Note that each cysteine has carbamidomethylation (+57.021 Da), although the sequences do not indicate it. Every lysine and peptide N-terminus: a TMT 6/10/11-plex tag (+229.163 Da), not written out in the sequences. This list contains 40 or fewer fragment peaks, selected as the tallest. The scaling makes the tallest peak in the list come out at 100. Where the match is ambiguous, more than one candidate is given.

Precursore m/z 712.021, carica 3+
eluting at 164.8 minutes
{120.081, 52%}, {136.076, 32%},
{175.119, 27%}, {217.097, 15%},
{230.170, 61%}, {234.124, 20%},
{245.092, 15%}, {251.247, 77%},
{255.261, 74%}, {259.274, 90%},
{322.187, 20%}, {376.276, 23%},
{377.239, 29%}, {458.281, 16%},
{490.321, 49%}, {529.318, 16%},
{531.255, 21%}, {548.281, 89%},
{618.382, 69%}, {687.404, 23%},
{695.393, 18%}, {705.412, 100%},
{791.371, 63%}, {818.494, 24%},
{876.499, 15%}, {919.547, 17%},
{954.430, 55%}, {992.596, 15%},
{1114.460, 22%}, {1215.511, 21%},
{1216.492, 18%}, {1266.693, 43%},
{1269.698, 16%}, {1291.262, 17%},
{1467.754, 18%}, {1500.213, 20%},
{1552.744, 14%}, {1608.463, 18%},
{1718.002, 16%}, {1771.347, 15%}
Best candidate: FIQSLTTCYNEPEFR
Match probability: 0.99
Share of listed intensity explained: 57% | Backbone bonds with an ion: 12 of 14 | Species: Mytilus galloprovincialis | Observed mass: 2133.041 Da
Assigned peaks:
y_1	175.119
y_2	322.187
y_4	548.281
y_6	791.371
y_7	954.430
y_8	1114.460
y_9	1215.511
b_1	377.239
b_2	490.321
b_3	618.382
b_4	705.412
b_5	818.494
b_6	919.547
y_4-NH3	531.255
b_4-H2O	687.404
imm(F)	120.081
imm(Y)	136.076
tag ion	230.170

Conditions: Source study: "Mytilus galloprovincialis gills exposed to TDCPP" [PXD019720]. Sample from Mytilus galloprovincialis. The sample: run type: fraction series; material: gills; mixed conditions: control, solvent control (acetone) and TDCPP 10 µg/L at 7 and 28 days; extract: high pH reversed-phase peptide fraction; fraction: fraction 5. The peptides come from proteins digested with trypsin. Instrument of acquisition: LTQ Orbitrap Elite.